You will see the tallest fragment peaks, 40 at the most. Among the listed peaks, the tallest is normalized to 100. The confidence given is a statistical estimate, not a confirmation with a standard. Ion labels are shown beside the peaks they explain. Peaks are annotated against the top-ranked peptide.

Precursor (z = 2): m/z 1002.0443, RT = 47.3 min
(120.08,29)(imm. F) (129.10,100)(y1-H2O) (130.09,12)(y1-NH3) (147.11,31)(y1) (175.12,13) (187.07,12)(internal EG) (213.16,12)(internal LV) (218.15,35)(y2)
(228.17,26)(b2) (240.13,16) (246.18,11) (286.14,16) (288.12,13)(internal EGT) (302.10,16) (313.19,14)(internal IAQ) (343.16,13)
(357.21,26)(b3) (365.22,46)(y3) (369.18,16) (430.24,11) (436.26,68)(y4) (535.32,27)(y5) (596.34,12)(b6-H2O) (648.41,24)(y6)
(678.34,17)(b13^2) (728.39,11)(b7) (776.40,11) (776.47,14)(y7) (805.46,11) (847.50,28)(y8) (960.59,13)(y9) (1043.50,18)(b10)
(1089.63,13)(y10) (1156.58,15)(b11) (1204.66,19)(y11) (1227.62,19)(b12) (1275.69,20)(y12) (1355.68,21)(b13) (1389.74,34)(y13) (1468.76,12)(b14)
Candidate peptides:
#1 VKEGTVNADEIAQLVAFAK, probability 99%
Modifications: none
Monoisotopic mass: 2002.0735 Da
Intensity explained: 85%
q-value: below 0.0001
Measured neutral mass: 2002.074 Da
Stretches of unproven order: V1-K2, G4-V6

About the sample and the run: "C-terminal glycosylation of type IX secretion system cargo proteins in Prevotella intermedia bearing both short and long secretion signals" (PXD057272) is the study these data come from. In terms of species, the sample is from Prevotella intermedia ATCC 25611 = DSM 20706. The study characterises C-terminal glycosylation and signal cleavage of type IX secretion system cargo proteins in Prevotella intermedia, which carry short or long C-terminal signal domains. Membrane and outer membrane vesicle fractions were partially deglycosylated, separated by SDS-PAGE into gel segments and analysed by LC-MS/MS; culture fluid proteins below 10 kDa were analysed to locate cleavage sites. Sample conditions: strain: ATCC 25611; medium: brain-heart infusion and tryptic soy broth with hemin, vitamin K and cysteine; time: 24 h growth. Enzyme used for proteolysis: trypsin. Spectra from Orbitrap Fusion Lumos.